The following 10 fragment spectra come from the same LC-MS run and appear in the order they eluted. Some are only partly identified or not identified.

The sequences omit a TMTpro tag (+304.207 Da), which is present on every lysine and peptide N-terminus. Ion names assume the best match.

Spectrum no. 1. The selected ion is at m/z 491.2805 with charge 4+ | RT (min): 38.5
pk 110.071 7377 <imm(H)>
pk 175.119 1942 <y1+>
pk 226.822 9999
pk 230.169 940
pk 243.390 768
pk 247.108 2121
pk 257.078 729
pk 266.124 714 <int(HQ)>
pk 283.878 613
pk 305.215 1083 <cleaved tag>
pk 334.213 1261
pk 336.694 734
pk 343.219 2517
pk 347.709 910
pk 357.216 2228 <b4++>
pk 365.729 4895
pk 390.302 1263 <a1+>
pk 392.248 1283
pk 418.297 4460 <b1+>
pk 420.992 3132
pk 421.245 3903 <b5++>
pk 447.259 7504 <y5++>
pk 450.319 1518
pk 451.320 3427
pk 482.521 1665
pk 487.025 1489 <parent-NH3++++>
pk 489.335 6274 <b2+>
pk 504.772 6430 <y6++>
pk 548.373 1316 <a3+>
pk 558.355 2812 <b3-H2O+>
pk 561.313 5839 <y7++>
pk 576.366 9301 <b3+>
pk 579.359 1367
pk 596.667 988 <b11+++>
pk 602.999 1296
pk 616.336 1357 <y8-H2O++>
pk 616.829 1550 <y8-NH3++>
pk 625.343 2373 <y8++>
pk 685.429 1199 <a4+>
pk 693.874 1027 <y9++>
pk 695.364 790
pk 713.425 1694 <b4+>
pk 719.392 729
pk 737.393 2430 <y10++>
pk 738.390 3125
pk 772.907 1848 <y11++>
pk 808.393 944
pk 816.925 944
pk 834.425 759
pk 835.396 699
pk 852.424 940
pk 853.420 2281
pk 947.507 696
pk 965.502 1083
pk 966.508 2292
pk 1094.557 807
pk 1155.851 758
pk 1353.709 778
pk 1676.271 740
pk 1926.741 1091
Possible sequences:
* IASHQLN(+0.98)GKNDR (0.99)
Modified residues: deamidation on N7; Explained intensity: 57%; Bonds covered: 8 of 11

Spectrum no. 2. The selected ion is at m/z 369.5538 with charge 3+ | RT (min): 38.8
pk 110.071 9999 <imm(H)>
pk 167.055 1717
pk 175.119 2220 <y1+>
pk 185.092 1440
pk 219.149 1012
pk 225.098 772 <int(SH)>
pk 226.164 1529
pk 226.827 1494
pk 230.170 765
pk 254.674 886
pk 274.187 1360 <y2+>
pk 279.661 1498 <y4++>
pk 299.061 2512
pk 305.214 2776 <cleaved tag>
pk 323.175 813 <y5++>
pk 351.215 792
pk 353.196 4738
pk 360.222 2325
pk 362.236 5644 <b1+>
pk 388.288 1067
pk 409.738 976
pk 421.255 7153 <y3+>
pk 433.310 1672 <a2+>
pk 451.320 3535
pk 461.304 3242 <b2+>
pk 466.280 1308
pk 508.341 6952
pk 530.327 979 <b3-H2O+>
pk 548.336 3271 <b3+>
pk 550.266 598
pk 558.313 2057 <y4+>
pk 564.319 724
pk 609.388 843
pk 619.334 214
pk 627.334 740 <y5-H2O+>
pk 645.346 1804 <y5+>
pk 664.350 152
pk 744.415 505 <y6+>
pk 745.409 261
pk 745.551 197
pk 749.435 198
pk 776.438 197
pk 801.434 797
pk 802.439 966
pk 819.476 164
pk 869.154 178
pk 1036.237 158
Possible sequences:
* GVSHFVR with an M+1 precursor (0.99)
Modified residues: only the fixed ones; Explained intensity: 55%; Bonds covered: 6 of 6

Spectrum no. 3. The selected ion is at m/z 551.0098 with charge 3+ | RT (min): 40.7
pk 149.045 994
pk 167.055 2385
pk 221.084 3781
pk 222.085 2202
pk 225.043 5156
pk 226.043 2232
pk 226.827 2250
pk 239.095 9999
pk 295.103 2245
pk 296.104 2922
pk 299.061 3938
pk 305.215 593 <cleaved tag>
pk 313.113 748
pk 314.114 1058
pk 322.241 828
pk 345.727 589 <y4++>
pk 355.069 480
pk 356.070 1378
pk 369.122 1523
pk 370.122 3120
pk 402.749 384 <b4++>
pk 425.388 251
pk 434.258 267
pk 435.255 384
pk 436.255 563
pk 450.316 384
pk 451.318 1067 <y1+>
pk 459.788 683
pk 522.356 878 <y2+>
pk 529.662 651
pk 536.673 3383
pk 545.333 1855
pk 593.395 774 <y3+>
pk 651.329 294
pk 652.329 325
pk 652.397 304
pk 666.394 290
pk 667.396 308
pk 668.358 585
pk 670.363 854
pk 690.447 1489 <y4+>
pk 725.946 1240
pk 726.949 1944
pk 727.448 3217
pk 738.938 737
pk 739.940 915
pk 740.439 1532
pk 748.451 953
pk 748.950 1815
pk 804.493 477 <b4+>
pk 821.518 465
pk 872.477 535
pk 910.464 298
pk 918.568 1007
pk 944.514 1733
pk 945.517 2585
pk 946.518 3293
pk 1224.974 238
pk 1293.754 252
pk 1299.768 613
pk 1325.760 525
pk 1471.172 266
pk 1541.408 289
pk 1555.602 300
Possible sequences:
* RLTERPAAK with an M+1 precursor (0.55)
* something else (0.45)

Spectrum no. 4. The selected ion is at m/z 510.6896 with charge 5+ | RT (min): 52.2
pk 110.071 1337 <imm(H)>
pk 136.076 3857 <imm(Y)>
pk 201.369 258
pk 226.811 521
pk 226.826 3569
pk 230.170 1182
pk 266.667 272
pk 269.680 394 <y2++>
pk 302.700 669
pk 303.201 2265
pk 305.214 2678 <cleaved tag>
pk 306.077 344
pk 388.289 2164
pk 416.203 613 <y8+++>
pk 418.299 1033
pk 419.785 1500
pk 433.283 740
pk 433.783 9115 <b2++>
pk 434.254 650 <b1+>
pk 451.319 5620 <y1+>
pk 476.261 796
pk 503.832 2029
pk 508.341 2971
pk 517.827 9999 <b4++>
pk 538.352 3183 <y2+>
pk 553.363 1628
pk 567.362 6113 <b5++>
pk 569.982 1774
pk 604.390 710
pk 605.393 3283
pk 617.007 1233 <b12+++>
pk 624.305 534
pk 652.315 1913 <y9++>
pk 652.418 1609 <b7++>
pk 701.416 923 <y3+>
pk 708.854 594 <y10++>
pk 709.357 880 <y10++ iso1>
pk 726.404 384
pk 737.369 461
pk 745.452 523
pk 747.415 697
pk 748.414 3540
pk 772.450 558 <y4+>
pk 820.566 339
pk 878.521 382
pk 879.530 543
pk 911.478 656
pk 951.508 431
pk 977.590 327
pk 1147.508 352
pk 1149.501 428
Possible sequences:
* EKPAVLGHDEAAYSK, carrying a sodium ion in place of a proton (+21.982 Da) at an undetermined site (0.90)

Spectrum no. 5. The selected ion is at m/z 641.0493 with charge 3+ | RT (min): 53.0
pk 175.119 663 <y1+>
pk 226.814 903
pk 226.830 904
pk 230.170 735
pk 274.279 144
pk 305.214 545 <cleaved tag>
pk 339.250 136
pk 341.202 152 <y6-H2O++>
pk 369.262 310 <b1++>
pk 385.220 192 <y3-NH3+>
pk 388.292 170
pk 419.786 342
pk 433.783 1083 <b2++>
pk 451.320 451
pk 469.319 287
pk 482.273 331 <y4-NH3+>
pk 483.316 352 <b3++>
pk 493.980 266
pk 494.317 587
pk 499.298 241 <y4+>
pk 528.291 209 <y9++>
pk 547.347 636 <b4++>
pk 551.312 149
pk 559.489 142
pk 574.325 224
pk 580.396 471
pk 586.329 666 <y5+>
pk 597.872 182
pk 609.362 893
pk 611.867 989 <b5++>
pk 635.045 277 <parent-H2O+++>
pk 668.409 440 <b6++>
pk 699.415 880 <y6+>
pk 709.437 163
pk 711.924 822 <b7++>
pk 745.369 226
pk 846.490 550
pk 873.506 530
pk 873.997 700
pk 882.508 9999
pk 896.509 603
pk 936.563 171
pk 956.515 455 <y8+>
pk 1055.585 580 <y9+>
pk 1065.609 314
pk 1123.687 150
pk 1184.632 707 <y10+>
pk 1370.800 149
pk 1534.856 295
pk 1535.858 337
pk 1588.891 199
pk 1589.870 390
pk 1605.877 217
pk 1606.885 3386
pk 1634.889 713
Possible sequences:
* KEVQEISPNLR (0.99)
Modified residues: only the fixed ones; Explained intensity: 29%; Bonds covered: 8 of 10

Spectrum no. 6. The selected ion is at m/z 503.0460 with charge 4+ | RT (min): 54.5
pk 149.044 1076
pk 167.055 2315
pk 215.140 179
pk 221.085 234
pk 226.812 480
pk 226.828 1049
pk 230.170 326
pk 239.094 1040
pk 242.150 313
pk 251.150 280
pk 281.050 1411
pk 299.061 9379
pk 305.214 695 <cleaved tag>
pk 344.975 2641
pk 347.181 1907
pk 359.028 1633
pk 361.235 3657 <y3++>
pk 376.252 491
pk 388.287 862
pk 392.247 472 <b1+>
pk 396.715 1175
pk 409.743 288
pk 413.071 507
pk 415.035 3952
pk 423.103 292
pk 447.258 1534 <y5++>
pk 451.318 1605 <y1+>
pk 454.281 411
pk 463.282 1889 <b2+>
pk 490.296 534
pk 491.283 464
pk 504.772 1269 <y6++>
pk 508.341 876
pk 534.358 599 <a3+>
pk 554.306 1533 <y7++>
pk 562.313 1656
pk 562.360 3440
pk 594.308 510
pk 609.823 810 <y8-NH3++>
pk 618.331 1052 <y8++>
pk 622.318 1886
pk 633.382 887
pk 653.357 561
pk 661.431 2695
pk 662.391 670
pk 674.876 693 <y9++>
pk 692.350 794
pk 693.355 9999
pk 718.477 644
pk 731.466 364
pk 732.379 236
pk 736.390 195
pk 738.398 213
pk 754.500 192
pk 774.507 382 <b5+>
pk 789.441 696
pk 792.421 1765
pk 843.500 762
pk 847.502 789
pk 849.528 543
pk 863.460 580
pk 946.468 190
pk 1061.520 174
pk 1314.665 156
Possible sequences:
* SAVVIQVDGN(+0.98)NRK (0.95)
Modified residues: deamidation on N10; Explained intensity: 20%; Bonds covered: 9 of 12

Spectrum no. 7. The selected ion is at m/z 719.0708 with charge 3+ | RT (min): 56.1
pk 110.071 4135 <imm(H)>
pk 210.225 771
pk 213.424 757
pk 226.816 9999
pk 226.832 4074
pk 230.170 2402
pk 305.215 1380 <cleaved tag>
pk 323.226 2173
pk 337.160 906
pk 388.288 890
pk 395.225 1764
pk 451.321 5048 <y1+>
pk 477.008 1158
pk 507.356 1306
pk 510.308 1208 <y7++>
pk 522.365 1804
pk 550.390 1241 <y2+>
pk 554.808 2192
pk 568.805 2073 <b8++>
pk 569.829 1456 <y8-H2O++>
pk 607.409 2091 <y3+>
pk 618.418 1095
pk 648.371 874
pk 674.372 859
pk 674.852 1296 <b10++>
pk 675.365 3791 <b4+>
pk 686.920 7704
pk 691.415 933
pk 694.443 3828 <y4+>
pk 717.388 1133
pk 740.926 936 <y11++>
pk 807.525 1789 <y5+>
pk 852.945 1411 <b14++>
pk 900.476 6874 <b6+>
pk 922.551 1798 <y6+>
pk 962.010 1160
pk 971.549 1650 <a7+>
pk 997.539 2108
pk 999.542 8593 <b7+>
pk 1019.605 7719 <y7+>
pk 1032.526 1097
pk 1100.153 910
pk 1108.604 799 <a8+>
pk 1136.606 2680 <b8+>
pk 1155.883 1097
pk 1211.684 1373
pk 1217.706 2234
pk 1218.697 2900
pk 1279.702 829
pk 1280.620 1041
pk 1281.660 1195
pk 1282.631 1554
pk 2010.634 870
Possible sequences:
* Q(-17.03)ASTPQVHPDLSGVK (0.55)
* QASTPQ(-17.03)VHPDLSGVK (0.15)
* something else (0.30)
Localization is not certain.

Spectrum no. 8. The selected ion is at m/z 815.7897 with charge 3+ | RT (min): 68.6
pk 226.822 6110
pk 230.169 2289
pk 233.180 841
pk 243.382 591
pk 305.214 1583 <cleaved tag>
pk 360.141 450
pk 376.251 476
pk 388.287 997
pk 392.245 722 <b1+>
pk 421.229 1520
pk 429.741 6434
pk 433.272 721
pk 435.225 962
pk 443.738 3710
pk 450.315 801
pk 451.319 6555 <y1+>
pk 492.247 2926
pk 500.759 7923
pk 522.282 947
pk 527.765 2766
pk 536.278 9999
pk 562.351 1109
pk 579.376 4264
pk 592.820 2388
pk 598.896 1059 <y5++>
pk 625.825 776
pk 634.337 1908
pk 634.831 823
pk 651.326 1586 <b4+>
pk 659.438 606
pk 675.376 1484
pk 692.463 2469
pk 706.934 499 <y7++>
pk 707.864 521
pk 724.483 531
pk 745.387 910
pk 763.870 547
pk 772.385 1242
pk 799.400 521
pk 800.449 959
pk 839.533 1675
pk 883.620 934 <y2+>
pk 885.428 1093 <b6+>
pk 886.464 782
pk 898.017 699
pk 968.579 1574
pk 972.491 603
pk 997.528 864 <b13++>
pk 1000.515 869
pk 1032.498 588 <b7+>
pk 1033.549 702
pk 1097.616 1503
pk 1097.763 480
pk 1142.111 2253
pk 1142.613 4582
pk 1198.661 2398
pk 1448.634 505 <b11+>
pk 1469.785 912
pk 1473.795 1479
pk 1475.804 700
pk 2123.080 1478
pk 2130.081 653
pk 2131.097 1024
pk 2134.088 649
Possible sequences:
* SSGDFSFSEAELKK with an M+1 precursor (0.90)
Modified residues: only the fixed ones; Explained intensity: 14%; Bonds covered: 8 of 13

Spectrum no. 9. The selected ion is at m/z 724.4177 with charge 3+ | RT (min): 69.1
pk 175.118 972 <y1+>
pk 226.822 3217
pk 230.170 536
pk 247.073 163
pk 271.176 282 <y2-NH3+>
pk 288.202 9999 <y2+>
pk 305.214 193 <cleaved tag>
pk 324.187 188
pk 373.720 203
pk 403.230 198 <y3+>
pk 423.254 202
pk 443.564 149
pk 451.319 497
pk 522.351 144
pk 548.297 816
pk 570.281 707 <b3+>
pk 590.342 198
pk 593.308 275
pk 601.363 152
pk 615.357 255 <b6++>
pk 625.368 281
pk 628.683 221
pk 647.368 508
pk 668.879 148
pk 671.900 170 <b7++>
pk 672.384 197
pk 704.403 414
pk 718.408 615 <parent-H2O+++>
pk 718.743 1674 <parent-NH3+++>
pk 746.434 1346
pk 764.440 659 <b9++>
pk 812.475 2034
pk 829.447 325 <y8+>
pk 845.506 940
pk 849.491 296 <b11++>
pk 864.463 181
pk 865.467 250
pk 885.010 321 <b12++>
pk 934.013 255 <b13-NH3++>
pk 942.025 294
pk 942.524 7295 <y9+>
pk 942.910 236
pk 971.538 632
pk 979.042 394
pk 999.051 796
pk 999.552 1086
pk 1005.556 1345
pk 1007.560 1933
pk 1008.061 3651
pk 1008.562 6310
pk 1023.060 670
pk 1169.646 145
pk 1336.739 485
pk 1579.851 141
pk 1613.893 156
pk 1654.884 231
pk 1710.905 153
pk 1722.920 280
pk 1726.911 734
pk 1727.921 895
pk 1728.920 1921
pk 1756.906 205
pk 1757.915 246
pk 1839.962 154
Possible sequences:
* GADKQVIGQVAADLR with a sodium ion in place of a proton (+21.982 Da); the site is not settled (0.90)

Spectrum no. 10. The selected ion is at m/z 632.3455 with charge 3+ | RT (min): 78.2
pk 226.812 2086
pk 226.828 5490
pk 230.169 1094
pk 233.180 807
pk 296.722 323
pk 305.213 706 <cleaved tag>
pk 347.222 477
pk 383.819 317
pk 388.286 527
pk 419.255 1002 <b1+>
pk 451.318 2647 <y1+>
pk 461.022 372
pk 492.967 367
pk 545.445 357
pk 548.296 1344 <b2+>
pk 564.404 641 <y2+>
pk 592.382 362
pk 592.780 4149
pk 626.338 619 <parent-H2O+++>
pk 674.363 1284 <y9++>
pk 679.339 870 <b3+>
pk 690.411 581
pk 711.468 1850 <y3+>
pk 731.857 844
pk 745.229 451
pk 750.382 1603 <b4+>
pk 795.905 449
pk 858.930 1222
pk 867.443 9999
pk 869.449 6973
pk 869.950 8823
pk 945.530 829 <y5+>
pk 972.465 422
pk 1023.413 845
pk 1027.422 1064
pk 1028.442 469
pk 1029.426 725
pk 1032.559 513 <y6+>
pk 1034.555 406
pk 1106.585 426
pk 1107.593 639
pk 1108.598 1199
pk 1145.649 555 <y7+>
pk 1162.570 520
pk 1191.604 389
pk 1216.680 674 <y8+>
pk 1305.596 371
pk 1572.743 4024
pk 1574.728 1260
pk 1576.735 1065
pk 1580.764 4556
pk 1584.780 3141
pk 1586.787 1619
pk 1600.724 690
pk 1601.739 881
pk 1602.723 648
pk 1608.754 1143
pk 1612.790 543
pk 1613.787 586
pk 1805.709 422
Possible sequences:
* NEMALSPDFIK with a sodium ion in place of a proton (+21.982 Da) (unlocalised) (0.90)

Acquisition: Protein digestion was performed with trypsin. The instrument in this experiment was Orbitrap Fusion Lumos.